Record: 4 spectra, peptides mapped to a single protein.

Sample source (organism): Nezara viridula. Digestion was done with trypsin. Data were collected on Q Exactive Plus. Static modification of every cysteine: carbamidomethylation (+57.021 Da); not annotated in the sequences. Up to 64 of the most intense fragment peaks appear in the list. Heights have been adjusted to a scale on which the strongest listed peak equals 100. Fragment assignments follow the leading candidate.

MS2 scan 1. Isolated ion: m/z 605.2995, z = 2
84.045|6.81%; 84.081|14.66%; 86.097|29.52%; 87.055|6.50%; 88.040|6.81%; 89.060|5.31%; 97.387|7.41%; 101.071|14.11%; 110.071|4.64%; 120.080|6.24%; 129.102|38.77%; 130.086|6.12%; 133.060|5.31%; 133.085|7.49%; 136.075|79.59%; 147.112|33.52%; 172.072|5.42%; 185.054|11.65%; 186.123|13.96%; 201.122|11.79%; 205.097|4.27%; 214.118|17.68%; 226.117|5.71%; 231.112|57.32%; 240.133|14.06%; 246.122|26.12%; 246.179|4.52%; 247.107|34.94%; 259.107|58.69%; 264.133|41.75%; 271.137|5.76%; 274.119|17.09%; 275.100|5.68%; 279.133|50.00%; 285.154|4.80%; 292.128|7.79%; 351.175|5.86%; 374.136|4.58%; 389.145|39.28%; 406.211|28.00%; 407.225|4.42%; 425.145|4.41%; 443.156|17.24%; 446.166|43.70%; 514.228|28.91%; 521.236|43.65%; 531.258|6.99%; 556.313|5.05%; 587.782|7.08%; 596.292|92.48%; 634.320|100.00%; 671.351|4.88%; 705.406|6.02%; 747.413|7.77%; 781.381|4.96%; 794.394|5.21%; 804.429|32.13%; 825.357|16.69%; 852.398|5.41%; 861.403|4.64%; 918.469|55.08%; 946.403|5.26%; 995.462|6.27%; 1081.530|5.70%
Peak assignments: 147.11 y1 | 246.18 y2 | 406.21 y3 | 521.24 y4 | 634.32 y5 | 804.43 y7 | 918.47 y8 | 1081.53 y9 | 292.13 b2 | 129.10 y1-H2O | 130.09 y1-NH3 | 274.12 b2-H2O | 275.10 b2-NH3 | 389.15 b3-NH3 | 446.17 b4-NH3 | 671.35 b6-H2O | 946.40 b8-H2O | 101.07 a1 | 264.13 a2 | 596.29 p-H2O²⁺ | 172.07 internal-NG | 285.15 internal-NGI | 84.05 imm. Q-NH3 | 84.08 imm. K-NH3 | 86.10 imm. L/I | 87.06 imm. N | 88.04 imm. D | 136.08 imm. Y
Leading candidate: QYNGIIDCVK
Probability correct: 99%
Alternative assignments: none in contention

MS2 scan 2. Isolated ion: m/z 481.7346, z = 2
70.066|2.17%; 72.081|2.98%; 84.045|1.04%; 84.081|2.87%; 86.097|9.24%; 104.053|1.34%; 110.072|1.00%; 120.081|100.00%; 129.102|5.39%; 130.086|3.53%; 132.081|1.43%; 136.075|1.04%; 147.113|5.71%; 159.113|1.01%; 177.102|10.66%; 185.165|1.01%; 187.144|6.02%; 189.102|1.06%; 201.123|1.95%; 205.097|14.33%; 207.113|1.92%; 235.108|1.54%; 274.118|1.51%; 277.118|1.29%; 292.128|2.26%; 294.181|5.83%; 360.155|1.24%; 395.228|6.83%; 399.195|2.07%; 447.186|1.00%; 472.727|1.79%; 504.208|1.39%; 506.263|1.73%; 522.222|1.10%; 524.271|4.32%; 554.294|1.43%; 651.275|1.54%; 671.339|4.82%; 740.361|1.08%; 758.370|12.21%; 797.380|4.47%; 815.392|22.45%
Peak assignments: 147.11 y1 | 294.18 y2 | 395.23 y3 | 524.27 y4 | 671.34 y5 | 758.37 y6 | 815.39 y7 | 205.10 b2 | 292.13 b3 | 129.10 y1-H2O | 130.09 y1-NH3 | 506.26 y4-H2O | 740.36 y6-H2O | 797.38 y7-H2O | 399.20 y7-H2O²⁺ | 274.12 b3-H2O | 651.28 b6-H2O | 177.10 a2 | 472.73 p-H2O²⁺ | 207.11 internal-SF-CO | 235.11 internal-SF | 277.12 internal-FE | 84.05 imm. E-H2O | 84.08 imm. K-NH3 | 120.08 imm. F
Leading candidate: FGSFETFK
Probability correct: 99%
Alternative assignments: none in contention

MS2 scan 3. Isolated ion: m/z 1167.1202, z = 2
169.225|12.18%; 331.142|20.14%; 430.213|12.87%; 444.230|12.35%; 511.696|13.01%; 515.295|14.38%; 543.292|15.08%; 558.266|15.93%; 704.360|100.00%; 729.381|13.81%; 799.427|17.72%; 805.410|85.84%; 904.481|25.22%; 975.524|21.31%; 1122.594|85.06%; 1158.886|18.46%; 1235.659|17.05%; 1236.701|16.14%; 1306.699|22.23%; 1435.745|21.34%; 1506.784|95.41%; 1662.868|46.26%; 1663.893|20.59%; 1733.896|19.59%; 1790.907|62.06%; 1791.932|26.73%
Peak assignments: 704.36 y6 | 805.41 y7 | 904.48 y8 | 975.52 y9 | 1122.59 y10 | 1235.66 y11 | 1306.70 y12 | 1435.75 y13 | 1506.78 y14 | 1662.87 y16 | 1733.90 y17 | 1790.91 y18 | 430.21 b4 | 543.29 b5 | 331.14 internal-LCG
Leading candidate: VLCGLGAGVAEAIFAVTPMETVK
Probability correct: 99%
Alternative assignments: none in contention

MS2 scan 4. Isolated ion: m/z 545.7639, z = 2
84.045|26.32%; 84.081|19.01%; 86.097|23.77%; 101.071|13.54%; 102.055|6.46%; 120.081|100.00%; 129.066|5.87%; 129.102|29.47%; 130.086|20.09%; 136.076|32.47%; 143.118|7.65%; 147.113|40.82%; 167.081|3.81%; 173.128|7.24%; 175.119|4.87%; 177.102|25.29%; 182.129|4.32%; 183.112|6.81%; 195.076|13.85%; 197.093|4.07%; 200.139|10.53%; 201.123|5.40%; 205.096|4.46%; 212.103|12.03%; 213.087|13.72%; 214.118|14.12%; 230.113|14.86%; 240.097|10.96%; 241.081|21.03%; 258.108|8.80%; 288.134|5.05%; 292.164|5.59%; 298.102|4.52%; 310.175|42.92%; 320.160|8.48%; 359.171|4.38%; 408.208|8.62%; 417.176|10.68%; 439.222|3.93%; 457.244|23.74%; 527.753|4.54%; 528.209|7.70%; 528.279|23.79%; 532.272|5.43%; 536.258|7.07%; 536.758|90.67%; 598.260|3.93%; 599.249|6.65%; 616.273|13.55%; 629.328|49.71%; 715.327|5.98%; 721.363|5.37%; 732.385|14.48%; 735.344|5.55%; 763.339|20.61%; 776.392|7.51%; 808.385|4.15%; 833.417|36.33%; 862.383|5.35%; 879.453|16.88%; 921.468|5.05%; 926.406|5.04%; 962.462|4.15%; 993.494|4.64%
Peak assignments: 147.11 y1 | 310.18 y2 | 457.24 y3 | 528.28 y4 | 629.33 y5 | 776.39 y6 | 833.42 y7 | 962.46 y8 | 258.11 b2 | 129.10 y1-H2O | 130.09 y1-NH3 | 292.16 y2-H2O | 408.21 y7-H2O²⁺ | 240.10 b2-H2O | 241.08 b2-NH3 | 298.10 b3-NH3 | 616.27 b6-H2O | 763.34 b7-H2O | 926.41 b8-H2O | 101.07 a1 | 230.11 a2 | 536.76 p-H2O²⁺ | 177.10 internal-GF-CO | 205.10 internal-GF | 320.16 internal-FTA | 84.05 imm. E-H2O | 84.08 imm. K-NH3 | 102.06 imm. E | 120.08 imm. F | 136.08 imm. Y
Leading candidate: QEGFTAFYK
Probability correct: 99%
Alternative assignments: none in contention

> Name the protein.
Citrate transport protein (NEZAVI_LOCUS4857, A0A9P0H4C8).

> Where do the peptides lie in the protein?
QYNGIIDCVK (76-85), FGSFETFK (115-122), VLCGLGAGVAEAIFAVTPMETVK (138-160), QEGFTAFYK (282-290).

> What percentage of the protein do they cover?
16% (50 of 322 residues).